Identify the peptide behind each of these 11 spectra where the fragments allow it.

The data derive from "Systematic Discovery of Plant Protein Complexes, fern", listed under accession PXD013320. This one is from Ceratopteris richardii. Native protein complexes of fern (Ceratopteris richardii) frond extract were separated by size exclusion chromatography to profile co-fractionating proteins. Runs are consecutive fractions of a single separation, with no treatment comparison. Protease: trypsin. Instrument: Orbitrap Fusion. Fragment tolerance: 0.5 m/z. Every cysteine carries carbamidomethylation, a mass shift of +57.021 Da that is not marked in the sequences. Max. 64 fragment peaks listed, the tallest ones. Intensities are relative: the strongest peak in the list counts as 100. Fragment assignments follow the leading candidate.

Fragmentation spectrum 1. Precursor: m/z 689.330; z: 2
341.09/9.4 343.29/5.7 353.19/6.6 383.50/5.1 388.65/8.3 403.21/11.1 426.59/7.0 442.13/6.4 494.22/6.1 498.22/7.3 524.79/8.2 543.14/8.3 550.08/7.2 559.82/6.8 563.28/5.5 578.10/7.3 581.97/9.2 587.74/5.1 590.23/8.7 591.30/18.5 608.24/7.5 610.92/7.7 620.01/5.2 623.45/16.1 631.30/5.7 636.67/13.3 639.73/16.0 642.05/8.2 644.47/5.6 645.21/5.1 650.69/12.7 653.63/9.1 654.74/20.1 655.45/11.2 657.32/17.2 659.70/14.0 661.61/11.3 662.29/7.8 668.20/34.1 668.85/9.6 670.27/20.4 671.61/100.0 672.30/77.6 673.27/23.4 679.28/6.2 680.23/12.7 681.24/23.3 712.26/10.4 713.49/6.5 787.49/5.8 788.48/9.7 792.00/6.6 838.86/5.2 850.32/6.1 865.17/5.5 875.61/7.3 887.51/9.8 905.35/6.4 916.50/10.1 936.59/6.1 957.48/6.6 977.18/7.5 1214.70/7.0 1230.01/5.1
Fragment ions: nothing assigned
Top candidate: not identified
Measured neutral mass: 1376.645 Da

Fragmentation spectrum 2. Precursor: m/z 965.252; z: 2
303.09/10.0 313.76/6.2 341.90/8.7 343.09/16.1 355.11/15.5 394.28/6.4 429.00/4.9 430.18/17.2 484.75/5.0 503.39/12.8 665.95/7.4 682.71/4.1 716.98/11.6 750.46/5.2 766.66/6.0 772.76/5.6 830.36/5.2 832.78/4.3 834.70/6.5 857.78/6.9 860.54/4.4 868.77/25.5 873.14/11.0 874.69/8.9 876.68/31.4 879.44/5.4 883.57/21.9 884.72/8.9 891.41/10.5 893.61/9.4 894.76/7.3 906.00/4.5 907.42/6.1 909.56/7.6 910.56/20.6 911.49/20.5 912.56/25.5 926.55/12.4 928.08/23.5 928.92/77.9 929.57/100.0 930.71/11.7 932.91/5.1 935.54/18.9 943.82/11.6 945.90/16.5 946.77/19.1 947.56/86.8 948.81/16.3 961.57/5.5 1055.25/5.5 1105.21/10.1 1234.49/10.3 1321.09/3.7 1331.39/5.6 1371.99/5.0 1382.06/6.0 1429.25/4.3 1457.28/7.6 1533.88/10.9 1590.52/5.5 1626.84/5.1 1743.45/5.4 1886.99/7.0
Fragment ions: nothing assigned
Top candidate: unassigned
Measured neutral mass: 1928.489 Da

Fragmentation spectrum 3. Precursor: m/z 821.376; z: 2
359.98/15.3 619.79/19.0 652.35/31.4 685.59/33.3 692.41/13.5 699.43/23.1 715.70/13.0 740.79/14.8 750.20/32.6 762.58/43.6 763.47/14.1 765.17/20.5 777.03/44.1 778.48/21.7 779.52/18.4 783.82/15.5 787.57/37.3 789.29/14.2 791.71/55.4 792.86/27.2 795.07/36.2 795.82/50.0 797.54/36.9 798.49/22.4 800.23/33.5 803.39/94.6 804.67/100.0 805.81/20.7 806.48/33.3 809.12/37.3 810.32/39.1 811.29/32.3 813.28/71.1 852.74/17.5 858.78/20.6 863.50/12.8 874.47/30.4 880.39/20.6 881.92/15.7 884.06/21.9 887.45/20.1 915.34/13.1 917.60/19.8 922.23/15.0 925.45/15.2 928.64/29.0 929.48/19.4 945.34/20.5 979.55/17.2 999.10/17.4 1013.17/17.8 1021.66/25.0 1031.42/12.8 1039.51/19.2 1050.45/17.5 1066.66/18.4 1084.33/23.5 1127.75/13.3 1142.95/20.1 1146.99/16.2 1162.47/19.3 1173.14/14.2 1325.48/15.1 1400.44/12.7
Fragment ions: nothing assigned
Top candidate: unknown
Measured neutral mass: 1640.737 Da

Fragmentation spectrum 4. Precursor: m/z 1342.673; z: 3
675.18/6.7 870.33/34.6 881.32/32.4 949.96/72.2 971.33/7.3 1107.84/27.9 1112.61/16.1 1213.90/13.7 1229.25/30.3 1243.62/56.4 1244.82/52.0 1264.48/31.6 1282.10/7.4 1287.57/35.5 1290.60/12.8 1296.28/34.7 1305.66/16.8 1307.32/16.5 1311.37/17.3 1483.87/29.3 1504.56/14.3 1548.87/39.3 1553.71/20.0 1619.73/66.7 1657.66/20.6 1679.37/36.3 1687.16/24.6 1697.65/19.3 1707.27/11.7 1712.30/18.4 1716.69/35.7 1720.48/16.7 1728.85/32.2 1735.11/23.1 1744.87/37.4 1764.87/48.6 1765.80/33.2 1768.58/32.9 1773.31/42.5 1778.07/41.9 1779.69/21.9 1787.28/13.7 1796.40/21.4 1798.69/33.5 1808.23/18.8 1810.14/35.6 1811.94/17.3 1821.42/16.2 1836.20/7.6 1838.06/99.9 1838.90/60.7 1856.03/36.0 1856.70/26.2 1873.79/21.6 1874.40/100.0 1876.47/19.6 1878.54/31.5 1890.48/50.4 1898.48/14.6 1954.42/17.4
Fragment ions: nothing assigned
Top candidate: unassigned
Measured neutral mass: 4024.997 Da

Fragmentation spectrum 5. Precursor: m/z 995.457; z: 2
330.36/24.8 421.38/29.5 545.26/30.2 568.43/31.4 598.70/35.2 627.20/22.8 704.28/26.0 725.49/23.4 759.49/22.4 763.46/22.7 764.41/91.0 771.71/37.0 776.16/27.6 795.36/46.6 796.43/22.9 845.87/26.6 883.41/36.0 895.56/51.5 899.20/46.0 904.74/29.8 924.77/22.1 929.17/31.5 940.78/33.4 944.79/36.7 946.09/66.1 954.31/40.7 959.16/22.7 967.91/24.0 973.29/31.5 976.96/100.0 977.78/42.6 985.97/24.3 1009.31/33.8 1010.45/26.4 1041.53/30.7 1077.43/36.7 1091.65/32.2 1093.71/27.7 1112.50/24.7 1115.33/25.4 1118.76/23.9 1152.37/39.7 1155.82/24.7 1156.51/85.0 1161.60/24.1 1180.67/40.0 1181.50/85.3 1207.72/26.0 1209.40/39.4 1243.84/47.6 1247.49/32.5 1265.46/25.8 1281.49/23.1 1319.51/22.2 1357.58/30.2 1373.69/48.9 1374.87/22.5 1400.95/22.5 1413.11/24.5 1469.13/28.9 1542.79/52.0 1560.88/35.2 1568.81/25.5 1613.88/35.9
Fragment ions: 421.38 = y3; 568.43 = y4; 764.41 = y6; 895.56 = y7; 1009.31 = y8; 1180.67 = y10; 771.71 = y13++; 1568.81 = b14; 545.26 = b5-H2O; 985.97 = parent-H2O++; 1010.45 = y8 M+1
Top candidate: EGNFDM(ox)VGNNMPVFFVR selected as M+1, likely
Measured neutral mass: 1988.899 Da (M+1 peak)

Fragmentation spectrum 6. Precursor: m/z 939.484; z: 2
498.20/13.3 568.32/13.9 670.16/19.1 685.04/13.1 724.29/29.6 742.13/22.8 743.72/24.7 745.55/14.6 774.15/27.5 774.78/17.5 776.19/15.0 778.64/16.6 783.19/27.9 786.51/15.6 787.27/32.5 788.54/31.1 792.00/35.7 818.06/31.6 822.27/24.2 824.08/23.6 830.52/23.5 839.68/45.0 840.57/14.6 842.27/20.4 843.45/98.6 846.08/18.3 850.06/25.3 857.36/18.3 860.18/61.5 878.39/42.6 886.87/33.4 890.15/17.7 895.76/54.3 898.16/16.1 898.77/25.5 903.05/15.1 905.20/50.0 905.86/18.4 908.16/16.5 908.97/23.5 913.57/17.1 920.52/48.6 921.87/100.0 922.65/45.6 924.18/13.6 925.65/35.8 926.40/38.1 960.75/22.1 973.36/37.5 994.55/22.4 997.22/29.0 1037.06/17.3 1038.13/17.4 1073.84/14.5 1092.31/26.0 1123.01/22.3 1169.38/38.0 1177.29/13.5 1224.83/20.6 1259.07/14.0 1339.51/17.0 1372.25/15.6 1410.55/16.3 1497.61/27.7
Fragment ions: nothing assigned
Top candidate: none found
Measured neutral mass: 1876.953 Da

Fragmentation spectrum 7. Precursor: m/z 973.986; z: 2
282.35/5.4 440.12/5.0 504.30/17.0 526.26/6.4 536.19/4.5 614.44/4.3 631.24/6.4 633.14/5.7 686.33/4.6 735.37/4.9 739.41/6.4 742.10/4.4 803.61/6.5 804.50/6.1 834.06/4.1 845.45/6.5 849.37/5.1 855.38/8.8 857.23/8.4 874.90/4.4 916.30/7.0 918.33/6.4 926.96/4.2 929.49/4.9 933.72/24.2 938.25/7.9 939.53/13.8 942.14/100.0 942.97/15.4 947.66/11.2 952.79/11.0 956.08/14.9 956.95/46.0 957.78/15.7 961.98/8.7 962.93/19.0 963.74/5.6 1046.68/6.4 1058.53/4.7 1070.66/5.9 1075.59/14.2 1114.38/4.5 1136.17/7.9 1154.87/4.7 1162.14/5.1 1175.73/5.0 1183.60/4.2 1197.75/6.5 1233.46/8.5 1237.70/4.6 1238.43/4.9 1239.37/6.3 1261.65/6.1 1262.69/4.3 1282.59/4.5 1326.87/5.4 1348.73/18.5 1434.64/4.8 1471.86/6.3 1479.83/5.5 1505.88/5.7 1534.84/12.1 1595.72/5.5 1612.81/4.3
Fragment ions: 504.30 = y4; 803.61 = y7; 1075.59 = y10; 1261.65 = y11; 1348.73 = y12; 739.41 = y13++; 1534.84 = y14; 686.33 = b7; 614.44 = y5-H2O; 1058.53 = y10-NH3; 282.35 = b3-H2O; 1262.69 = y11 M+1
Top candidate: (ac)-ASVLGESWNSANGKPLM(ox)K, very likely
Bond coverage: 7 of 17
Measured neutral mass: 1945.957 Da

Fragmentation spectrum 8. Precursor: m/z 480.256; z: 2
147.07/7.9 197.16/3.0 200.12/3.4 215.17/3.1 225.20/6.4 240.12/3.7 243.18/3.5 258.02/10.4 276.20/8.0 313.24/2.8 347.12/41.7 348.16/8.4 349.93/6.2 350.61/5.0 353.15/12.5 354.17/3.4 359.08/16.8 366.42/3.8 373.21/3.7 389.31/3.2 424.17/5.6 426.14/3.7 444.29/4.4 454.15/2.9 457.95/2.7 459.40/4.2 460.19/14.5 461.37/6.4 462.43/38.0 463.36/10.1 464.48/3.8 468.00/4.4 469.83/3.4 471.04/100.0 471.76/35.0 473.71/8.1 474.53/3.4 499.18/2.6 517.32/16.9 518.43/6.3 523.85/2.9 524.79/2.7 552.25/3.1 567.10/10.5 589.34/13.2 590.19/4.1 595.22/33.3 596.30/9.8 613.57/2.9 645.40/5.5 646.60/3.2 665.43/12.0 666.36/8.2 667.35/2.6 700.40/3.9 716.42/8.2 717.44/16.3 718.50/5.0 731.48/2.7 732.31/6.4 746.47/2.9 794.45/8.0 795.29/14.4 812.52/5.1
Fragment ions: 147.07 = y1; 276.20 = y2; 347.12 = y3; 460.19 = y4; 589.34 = y5; 717.44 = y6; 359.08 = y6++; 243.18 = b2; 258.02 = y2-H2O; 700.40 = y6-NH3; 812.52 = y7-H2O; 225.20 = b2-H2O; 353.15 = b3-H2O; 595.22 = b5-H2O; 795.29 = b7-H2O; 215.17 = a2; 471.04 = parent-H2O++; 590.19 = y5 M+1; 718.50 = y6 M+1
Top candidate: EIQEIAEK, near certain
Bond coverage: 6 of 7
Measured neutral mass: 958.497 Da

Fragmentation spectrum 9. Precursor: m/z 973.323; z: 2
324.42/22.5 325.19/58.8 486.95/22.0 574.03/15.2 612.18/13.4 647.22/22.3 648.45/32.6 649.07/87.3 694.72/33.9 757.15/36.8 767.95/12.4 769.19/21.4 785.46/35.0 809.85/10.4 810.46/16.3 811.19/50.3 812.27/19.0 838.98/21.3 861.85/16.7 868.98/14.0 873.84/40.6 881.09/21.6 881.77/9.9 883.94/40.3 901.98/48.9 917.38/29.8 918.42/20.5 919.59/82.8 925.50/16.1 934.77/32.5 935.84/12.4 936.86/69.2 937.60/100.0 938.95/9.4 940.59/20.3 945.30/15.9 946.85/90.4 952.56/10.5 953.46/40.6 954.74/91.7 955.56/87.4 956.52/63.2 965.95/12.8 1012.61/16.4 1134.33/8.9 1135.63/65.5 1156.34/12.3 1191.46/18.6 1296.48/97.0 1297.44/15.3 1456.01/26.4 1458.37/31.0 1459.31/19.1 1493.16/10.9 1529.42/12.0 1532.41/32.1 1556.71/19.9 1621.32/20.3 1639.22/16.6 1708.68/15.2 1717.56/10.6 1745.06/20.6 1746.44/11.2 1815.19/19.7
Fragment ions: nothing assigned
Top candidate: no reliable match
Measured neutral mass: 1944.631 Da

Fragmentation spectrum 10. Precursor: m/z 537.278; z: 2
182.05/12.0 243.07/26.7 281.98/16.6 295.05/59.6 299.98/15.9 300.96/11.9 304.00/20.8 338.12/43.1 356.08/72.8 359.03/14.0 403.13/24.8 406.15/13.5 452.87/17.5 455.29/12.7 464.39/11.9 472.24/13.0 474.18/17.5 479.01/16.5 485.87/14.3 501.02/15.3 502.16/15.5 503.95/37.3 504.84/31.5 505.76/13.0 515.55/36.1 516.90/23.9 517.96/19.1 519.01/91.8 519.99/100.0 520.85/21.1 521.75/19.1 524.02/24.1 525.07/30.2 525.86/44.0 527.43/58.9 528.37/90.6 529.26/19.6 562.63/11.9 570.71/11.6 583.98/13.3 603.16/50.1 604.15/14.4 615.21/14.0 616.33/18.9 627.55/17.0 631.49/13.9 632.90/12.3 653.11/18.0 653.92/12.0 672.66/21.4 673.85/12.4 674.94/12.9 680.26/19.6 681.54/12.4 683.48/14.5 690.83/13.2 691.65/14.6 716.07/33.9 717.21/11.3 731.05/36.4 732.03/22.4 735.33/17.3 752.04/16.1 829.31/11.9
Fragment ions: 304.00 = y2; 403.13 = y3; 474.18 = y4; 603.16 = y5; 716.07 = y6; 829.31 = y7; 653.11 = b6-H2O; 528.37 = parent-H2O++; 604.15 = y5 M+1; 717.21 = y6 M+1
Top candidate: EDIIEAVER, likely
Measured neutral mass: 1072.541 Da

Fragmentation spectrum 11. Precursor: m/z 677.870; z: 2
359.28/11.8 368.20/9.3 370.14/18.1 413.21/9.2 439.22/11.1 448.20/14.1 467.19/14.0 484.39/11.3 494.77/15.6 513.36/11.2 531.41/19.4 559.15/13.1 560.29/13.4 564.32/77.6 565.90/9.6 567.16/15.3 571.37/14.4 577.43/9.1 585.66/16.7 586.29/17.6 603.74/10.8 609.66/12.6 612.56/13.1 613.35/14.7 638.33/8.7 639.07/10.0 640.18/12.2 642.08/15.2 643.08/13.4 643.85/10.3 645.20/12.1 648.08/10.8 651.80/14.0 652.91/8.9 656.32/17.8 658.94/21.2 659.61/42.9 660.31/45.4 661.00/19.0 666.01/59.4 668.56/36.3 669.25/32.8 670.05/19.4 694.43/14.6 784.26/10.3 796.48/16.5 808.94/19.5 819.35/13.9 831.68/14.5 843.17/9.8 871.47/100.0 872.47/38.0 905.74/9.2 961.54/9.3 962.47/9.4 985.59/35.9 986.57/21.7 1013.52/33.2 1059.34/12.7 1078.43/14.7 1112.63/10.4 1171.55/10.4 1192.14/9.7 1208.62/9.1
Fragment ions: 560.29 = y5; 1112.63 = y10; 613.35 = y11++; 567.16 = b5; 1208.62 = b11; 962.47 = b9-H2O; 1078.43 = b10-NH3; 668.56 = parent-H2O++
Top candidate: ELAPRVENADLK, likely
Measured neutral mass: 1353.725 Da